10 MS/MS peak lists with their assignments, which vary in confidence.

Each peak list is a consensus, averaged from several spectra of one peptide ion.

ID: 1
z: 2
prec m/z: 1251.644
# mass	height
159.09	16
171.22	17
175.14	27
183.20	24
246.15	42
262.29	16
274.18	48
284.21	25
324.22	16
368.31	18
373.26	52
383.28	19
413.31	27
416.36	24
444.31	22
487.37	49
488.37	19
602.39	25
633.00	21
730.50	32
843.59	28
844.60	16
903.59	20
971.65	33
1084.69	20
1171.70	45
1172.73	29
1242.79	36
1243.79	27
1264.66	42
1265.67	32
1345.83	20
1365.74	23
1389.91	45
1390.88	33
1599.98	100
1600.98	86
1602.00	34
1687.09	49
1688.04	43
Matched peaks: 175.14 [y1+]; 416.36 [y3+]; 487.37 [y4+]; 602.39 [y5+]; 730.50 [y6+]; 843.59 [y7+]; 971.65 [y8+]; 1084.69 [y9+]; 1171.70 [y10+]; 1389.91 [y12+]; 1599.98 [y14+]; 1687.09 [y15+]; 274.18 [b2+]; 373.26 [b3+]; 444.31 [b4+]; 903.59 [b8+]; 246.15 [a2+]; 159.09 [imm. W]; 488.37 [y4+ isotope]; 844.60 [y7+ isotope]; 1172.73 [y10+ isotope]; 1390.88 [y12+ isotope]; 1600.98 [y14+ isotope]; 1688.04 [y15+ isotope]
Top hit: C(+57.02)LVAEGWSPIFASIQIQDALQR
Probability correct: 0.99
Modifications: carbamidomethylation on C1 | Order not fixed by the main ion series: C1-L2, E5-W7, P9-I10, F11-A12, L20-Q21

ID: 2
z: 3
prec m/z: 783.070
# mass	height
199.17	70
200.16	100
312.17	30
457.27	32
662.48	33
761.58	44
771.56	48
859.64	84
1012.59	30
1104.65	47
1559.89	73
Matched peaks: 859.64 [y9+]; 1559.89 [y15+]; 200.16 [y2-H2O+]; 662.48 [y13-H2O++]; 771.56 [y15-H2O++ or b8-NH3+]
Top hit: FANGSVVISMEDTHVLSTVAAAK
Probability correct: 0.60

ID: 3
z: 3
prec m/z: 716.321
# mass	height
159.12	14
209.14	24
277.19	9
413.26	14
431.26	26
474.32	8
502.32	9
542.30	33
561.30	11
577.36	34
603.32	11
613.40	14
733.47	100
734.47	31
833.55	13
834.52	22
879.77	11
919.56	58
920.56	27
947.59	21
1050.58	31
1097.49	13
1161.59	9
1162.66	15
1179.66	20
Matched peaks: 577.36 [y5+]; 733.47 [y7+]; 919.56 [y9+]; 1050.58 [y10+]; 1179.66 [y11+]; 1097.49 [b10+]; 1161.59 [y11-H2O+]; 1162.66 [y11-NH3+]; 209.14 [b2-H2O+]; 561.30 [b5-NH3+]; 734.47 [y7+ isotope]; 920.56 [y9+ isotope]
Top hit: EPSYTADGFEMSVGVNHLGH
Probability correct: 0.90
Modifications: none | Order not fixed by the main ion series: E1-F9, S12-V13, G14-V15, N16-H20

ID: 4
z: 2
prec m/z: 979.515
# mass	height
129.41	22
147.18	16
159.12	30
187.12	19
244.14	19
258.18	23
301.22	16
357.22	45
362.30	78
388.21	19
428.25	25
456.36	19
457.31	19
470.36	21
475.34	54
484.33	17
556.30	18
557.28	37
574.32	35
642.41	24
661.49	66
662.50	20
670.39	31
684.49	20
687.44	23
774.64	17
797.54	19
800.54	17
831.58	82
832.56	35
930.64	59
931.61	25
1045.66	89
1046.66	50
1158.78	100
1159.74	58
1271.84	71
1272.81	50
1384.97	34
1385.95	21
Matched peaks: 147.18 [y1+]; 362.30 [y3+]; 475.34 [y4+]; 661.49 [y5+]; 774.64 [y6+]; 831.58 [y7+]; 930.64 [y8+]; 1045.66 [y9+]; 1158.78 [y10+]; 1271.84 [y11+]; 1384.97 [y12+]; 187.12 [b2+]; 574.32 [b6+]; 687.44 [b7+]; 800.54 [b8+]; 258.18 [y2-NH3+]; 428.25 [b5-NH3+]; 556.30 [b6-H2O+]; 557.28 [b6-NH3+]; 670.39 [b7-NH3+]; 662.50 [y5+ isotope]; 832.56 [y7+ isotope]; 931.61 [y8+ isotope]; 1046.66 [y9+ isotope]; 1159.74 [y10+ isotope]; 1272.81 [y11+ isotope]; 1385.95 [y12+ isotope]
Top hit: DASGNELLLDVGLWLSQK
Probability correct: 0.99
Modifications: none | Order not fixed by the main ion series: D1-A2, S3-E6, S16-Q17

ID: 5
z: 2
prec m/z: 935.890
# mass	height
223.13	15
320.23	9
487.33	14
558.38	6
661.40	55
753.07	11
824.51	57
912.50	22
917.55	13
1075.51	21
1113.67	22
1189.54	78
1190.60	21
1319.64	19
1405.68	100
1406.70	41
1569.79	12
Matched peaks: 487.33 [y5+]; 661.40 [y7+]; 824.51 [y8+]; 1189.54 [y11+]; 1405.68 [y13+]; 1190.60 [y11+ isotope]; 1406.70 [y13+ isotope]
Top hit: AGSSYSEDYSYSSSGPAR
Probability correct: 0.90
Modifications: none | Order not fixed by the main ion series: A1-Y5, S6-E7, D8-S10, S14-R18

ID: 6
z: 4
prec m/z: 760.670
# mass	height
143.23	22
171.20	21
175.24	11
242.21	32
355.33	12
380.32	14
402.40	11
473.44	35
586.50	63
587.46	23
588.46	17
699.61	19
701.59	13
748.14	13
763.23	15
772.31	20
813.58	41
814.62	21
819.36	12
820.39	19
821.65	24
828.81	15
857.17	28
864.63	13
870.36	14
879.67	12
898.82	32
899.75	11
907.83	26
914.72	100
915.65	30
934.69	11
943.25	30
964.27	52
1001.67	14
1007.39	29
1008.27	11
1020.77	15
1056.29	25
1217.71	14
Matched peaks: 175.24 [y1+]; 402.40 [y3+]; 473.44 [y4+]; 586.50 [y5+]; 699.61 [y6+]; 813.58 [y7+]; 914.72 [y8+]; 864.63 [y16++]; 380.32 [b3+]; 772.31 [b14++]; 828.81 [b15++]; 907.83 [b17++]; 943.25 [b18++]; 1007.39 [b19++]; 763.23 [b14-H2O++]; 898.82 [b17-H2O++]; 587.46 [y5+ isotope]; 814.62 [y7+ isotope]; 915.65 [y8+ isotope]
Top hit: ELHALANALLEHETLTGAQITNILAQVR
Probability correct: 0.99
Modifications: none | Order not fixed by the main ion series: E1-H3, A4-H12, E13-T14, T16-G17, Q26-V27

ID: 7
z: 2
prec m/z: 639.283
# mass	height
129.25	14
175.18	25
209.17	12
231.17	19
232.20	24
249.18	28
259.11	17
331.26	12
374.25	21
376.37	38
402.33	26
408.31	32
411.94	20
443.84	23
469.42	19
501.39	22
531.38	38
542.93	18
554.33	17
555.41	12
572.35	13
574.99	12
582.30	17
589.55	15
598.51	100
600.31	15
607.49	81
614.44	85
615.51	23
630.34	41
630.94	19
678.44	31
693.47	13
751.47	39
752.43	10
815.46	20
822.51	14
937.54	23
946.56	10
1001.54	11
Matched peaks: 175.18 [y1+]; 232.20 [y2+]; 331.26 [y3+]; 402.33 [y4+]; 531.38 [y5+]; 678.44 [y6+]; 815.46 [y7+]; 408.31 [y7++]; 443.84 [y8++]; 1001.54 [y9+]; 501.39 [y9++]; 574.99 [y10++]; 600.31 [b5+]; 259.11 [b2-H2O+]; 374.25 [b3-H2O+]; 582.30 [b5-H2O+]; 249.18 [a2+]; 572.35 [a5+]; 630.34 [precursor-H2O++]
Top hit: EFDAHM(+15.99)EAVGR
Probability correct: 0.99
Modifications: oxidation on M6 | Order not fixed by the main ion series: none

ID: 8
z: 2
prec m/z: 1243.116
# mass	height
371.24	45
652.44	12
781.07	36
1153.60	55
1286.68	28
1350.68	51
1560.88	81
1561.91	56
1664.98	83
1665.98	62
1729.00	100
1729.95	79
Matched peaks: 1350.68 [y13+]; 1560.88 [y15+]; 781.07 [y15++]; 1729.00 [y17+]; 652.44 [b7-H2O+]; 1561.91 [y15+ isotope]; 1729.95 [y17+ isotope]
Top hit: DAILAEGSPAPIVVSEGANTM(+15.99)DVGR
Probability correct: 0.60

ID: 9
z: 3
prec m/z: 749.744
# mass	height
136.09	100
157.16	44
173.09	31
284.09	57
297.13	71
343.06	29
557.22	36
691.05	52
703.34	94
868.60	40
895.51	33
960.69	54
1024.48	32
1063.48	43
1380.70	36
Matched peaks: 1380.70 [y12+]; 691.05 [y12++]; 868.60 [y16++]; 960.69 [y18++]
Top hit: DLVLANGALM(+15.99)PLLAQLNEHAK
Probability correct: 0.60

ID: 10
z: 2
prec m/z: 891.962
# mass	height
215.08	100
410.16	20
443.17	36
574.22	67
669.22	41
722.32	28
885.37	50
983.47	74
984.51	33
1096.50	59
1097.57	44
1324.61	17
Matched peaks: 574.22 [y5+]; 983.47 [y8+]; 1096.50 [y9+]; 1324.61 [y11+]; 669.22 [b6-H2O+]; 215.08 [a2+]; 443.17 [y7++ or y4-H2O+]; 984.51 [y8+ isotope]; 1097.57 [y9+ isotope]
Top hit: ELSEDLLVYFIEQGK
Probability correct: 0.90
Modifications: none | Order not fixed by the main ion series: E1-E4, D5-L6, V8-F10, I11-K15

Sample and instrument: Species: Zea mays. Spectra were acquired by HCD fragmentation. The fragment scans are low resolution (about ±0.5 m/z).